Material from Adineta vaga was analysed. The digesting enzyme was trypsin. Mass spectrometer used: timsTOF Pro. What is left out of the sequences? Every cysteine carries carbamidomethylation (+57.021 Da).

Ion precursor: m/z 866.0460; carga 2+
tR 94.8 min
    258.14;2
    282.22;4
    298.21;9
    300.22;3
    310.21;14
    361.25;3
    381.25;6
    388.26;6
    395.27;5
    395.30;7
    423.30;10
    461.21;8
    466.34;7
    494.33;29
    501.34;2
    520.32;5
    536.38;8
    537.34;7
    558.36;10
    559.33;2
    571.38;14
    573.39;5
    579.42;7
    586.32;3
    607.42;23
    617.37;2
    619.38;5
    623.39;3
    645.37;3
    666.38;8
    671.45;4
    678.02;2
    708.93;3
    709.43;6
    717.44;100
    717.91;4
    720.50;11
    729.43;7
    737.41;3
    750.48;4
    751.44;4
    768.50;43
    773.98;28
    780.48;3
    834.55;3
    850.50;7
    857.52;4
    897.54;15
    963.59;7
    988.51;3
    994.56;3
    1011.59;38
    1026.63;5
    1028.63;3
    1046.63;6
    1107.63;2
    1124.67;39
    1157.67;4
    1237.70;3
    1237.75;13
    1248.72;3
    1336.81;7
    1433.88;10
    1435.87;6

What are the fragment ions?
258.14 -> y2-NH3, 298.21 -> b3, 310.21 -> int. LPV, 388.26 -> y3, 395.27 -> b4, 423.30 -> int. LPVI, 466.34 -> a5, 494.33 -> b5, 501.34 -> y4, 537.34 -> int. PVILN, 558.36 -> y5, 579.42 -> a6, 607.42 -> b6, 619.38 -> y11²⁺, 666.38 -> int. PVILNE, 671.45 -> y6, 708.93 -> y13-NH3²⁺, 717.44 -> y13²⁺, 720.50 -> b7, 768.50 -> y7, 773.98 -> y14²⁺, 834.55 -> b8, 857.52 -> prec-NH3²⁺, 897.54 -> y8, 963.59 -> b9, 994.56 -> y9-NH3, 1011.59 -> y9, 1107.63 -> y10-NH3, 1124.67 -> y10, 1237.75 -> y11, 1336.81 -> y12, 1433.88 -> y13

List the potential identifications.
IALPVILNEPLGLLQK
Reliability: 99%

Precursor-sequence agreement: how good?
The error is +4.0 ppm, given a calculated m/z of 866.0426.

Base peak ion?
The peak at m/z 717.44 is the ion y13²⁺, which here means the last 13 residues (PVILNEPLGLLQK), charge 2+.

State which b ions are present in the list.
b3, b4, b5, b6, b7, b8 and b9.

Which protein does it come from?
Pleckstrin homology domain-containing protein (KXQ929_LOCUS21800, A0A819GLW6, Adineta steineri), residues 485 to 500 (other genes whose proteins hold it: 5).